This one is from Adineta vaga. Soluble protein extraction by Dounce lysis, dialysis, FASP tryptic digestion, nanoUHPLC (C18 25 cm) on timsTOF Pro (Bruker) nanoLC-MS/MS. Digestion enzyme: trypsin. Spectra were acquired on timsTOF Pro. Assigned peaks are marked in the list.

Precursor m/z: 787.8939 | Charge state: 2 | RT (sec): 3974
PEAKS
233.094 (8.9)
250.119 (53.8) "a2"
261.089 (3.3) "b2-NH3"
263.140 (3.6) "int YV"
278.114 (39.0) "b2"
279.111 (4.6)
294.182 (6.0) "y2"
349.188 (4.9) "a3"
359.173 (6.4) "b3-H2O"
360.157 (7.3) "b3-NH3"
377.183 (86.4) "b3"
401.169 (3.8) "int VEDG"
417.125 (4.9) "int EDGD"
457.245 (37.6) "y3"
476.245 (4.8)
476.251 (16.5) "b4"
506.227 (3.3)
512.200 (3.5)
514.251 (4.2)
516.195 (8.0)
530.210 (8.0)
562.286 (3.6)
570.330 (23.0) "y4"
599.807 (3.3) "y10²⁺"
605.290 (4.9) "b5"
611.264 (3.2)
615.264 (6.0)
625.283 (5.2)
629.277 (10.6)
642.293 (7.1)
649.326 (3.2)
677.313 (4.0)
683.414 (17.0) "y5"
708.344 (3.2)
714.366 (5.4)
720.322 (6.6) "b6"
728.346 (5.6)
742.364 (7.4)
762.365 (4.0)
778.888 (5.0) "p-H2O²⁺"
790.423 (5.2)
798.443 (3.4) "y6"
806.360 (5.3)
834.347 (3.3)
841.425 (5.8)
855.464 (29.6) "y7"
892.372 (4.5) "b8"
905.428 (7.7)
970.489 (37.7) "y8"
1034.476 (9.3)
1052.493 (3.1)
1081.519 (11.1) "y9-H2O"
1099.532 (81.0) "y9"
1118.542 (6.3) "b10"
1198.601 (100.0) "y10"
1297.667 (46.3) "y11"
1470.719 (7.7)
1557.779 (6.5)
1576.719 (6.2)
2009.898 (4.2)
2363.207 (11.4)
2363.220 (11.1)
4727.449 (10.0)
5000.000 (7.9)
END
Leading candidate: NYVVEDGDIIYFK
Probability correct: 0.99
Lower-ranked matches: none
PTMs: none | Formula: C74H107N15O23 | Calculated mass: 1573.7664 Da | Error: +4.3 ppm | Intensity explained: 75% | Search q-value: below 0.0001 | Protein match: Obg-like ATPase 1 (EDS130_LOCUS6627, A0A813VEW3) | Measured neutral mass: 1573.773 Da | Stretches of unproven order: N1-Y2, F12-K13